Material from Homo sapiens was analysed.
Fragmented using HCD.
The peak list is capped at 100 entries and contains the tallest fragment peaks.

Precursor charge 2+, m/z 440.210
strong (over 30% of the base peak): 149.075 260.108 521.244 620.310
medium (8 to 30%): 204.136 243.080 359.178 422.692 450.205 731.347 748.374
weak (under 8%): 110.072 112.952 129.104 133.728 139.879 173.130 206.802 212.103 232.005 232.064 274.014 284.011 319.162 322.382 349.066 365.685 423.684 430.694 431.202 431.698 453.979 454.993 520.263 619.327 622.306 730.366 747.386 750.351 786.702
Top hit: MQVAMN(+0.98)GK, confident
Modifications: deamidation on N6 | Elemental formula: C35H62N10O12S2 | Precursor neutral mass: 878.405 Da
Fragment ions:
620.310: y_6
260.108: b_2
521.244: y_5
204.136: y_2
748.374: y_7
731.347: y_7-NH3
450.205: y_4
359.178: b_3
243.080: b_2-NH3
319.162: y_3
431.698: precursor-NH3^2
129.104: y_1-H2O
431.202: precursor-H2O^2